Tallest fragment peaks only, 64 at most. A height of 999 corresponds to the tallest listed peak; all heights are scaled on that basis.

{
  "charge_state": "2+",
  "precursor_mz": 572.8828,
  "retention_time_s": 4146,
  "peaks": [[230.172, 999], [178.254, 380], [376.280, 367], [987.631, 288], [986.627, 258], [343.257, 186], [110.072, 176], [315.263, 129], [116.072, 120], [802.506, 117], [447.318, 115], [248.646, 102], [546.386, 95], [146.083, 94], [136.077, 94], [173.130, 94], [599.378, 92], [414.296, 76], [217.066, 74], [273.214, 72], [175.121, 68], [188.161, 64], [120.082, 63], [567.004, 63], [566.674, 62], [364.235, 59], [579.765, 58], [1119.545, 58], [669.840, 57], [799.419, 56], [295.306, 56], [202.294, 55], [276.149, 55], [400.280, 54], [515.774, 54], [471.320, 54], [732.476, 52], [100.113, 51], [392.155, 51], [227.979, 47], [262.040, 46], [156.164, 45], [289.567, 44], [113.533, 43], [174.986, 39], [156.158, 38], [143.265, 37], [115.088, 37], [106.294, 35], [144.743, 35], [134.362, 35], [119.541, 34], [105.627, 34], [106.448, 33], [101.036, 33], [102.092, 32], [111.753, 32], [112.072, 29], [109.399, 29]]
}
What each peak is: y1 +K(+229.16) at 376.28, y2 +A at 447.32, y3 +V at 546.39, y6 +AGQ at 802.51, b1 +(+229.16)-L at 343.26, b2 +A at 414.30, b3 +G at 471.32, b4 +Q at 599.38, a1 at 315.26, whole tag at 230.17
Leading candidate: (+229.16)-LAGQVAK(+229.16) [very likely, 95%]
Chemical formula: C46[13C]8H95N11[15N]2O13
Calculated mass: 1143.7381 Da
Precursor mass error: +11.3 ppm
Intensity explained: 39%
From protein: Chaperone protein DnaK (dnaK, B8FUN4)
Taxon: Desulfitobacterium hafniense
Neutral mass: 1143.751 Da

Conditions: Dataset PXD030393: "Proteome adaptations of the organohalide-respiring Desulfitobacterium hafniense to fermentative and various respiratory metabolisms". organism=Desulfitobacterium hafniense DCB-2. Conditions of this sample: strain: DCB-2; material: cells; extract: OFF-Gel peptide fraction; fraction: 11. The peptides result from digestion with trypsin. Which instrument and fragmentation? Orbitrap Fusion Lumos and HCD.